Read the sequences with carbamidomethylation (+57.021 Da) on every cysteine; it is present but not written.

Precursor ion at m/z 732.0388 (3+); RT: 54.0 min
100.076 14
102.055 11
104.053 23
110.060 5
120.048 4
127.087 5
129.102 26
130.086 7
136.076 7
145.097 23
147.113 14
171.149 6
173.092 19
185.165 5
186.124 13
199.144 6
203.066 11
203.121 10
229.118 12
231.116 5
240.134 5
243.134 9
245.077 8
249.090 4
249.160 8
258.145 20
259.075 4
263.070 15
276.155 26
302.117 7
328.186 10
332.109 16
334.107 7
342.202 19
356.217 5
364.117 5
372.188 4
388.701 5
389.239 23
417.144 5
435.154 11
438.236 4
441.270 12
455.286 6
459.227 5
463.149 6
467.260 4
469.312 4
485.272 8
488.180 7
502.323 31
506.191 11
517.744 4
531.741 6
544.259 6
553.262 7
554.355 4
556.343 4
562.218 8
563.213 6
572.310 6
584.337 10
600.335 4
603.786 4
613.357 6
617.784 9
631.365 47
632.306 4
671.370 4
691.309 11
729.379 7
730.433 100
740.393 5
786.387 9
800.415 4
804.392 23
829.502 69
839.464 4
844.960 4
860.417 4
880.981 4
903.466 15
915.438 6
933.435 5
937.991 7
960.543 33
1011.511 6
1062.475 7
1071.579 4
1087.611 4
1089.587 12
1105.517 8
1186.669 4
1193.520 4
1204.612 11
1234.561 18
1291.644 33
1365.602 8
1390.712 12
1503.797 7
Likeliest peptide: ATM(ox)DAGKLVSDEMVVELIEK (very high)
Calculated monoisotopic mass: 2193.0909 Da | Precursor mass error: +1.7 ppm | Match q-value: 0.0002 | Organism: Homo sapiens | Residues the ladder does not order: A1-T2
Identified fragments:
| m/z | ion |
|---|---|
| 730.433 | y6+ |
| 829.502 | y7+ |
| 631.365 | y5+ |
| 1291.644 | y11+ |
| 960.543 | y8+ |
| 502.323 | y4+ |
| 129.102 | y1-H2O+ |
| 276.155 | y2+ |
| 804.392 | b8+ |
| 145.097 | a2+ |
| 104.053 | immonium M |
| 389.239 | y3+ |
| 258.145 | y2-H2O+ |
| 173.092 | b2+ |
| 342.202 | VEL internal |
| 1234.561 | b12+ |
| 332.109 | SDE internal |
| 903.466 | b9+ |
| 263.070 | M(ox)D internal |
| 147.113 | y1+ |
| 186.124 | GK internal |
| 1390.712 | y12+ |
| 229.118 | VE internal |
| 441.270 | VVEL internal |
| 1089.587 | y9+ |
| 203.066 | SD internal |
| 435.154 | b4+ |
| 506.191 | b5+ |
| 102.055 | immonium E |
| 1204.612 | y10+ |
| 691.309 | b7+ |
| 328.186 | VVE internal |
| 203.121 | MV-CO internal |
| 243.134 | EL internal |
| 617.784 | b12++ |
| 786.387 | b8-H2O+ |
| 245.077 | DE internal |
| 1105.517 | b11+ |
| 1365.602 | b13+ |
| 334.107 | M(ox)DA internal |
| 130.086 | y1-NH3+ |
| 553.262 | b11++ |
| 1503.797 | y13+ |
| 488.180 | b5-H2O+ |
| 302.117 | b3-H2O+ |
| 937.991 | y17++ |
| 563.213 | b6+ |
| 463.149 | SDEM internal |
| 199.144 | VV internal |
| 455.286 | VELI internal |
| 171.149 | VV-CO internal |
| 1011.511 | y18++ |
| 613.357 | y5-H2O+ |
| 544.259 | b11-H2O++ |
| 740.393 | b8-CH4SO+ |
| 459.227 | EMVV internal |
| 356.217 | ELI internal |
| 417.144 | b4-H2O+ |
| 364.117 | TM(ox)D internal |
| 231.116 | MV internal |
| 839.464 | b9-CH4SO+ |
| 1071.579 | y9-H2O+ |
| 844.960 | y15++ |
| 372.188 | DAGK internal |
| 249.090 | TM(ox) internal |

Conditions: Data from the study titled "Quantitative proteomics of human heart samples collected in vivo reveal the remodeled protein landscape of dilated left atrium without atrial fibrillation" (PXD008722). The analysed material came from Homo sapiens. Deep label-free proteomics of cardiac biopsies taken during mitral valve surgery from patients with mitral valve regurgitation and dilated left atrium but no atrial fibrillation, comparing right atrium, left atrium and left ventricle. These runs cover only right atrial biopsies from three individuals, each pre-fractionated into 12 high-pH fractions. Recorded for this sample: material: right atrium biopsy; clinical group: mitral valve regurgitation; fraction: 11. The digest was prepared with trypsin. Instrument = Q Exactive; fragmentation = HCD.